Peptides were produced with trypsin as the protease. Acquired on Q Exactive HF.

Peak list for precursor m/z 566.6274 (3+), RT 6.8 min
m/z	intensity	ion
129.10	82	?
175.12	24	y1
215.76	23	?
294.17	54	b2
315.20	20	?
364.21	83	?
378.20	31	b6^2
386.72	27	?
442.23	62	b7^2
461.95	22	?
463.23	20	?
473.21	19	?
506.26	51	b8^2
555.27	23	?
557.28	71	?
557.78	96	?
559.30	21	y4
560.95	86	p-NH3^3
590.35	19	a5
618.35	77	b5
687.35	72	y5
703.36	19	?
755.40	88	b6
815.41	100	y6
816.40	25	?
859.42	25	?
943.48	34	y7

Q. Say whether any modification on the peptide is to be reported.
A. No, nothing to report.

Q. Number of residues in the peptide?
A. A total of 13 residues.

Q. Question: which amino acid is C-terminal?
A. Arginine, i.e. R.

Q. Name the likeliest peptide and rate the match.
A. HRPNIHQQQQQQR
Posterior probability: 0.99

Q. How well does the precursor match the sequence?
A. m/z (calc) = 566.6279; error = -0.9 ppm.

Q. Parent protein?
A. BAT2 N-terminal domain-containing protein (A0A7M7QR89), residues 2872 to 2884 (other genes whose proteins hold it: 21).